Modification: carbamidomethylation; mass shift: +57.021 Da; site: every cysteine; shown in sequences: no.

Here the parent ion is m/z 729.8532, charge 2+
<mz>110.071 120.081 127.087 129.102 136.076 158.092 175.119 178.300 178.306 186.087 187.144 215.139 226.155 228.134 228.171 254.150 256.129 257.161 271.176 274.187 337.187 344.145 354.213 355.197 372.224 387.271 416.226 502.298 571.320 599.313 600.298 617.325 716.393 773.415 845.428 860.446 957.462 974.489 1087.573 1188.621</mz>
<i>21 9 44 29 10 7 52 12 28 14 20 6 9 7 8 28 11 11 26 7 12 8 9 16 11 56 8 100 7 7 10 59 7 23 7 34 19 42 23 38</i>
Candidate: ANLAEDAVCVPGSR
Est. probability: 40%
Other contenders: none
Measured neutral mass: 1457.692 Da
Fragment matches: 175.119 y1; 416.226 y4; 845.428 y8; 186.087 b2; 158.092 a2; 271.176 a3

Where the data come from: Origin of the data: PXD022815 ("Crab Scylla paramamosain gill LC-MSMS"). Species of origin: Scylla paramamosain. The digestion used trypsin. The instrument in this experiment was Orbitrap Fusion Lumos; ions were fragmented by HCD.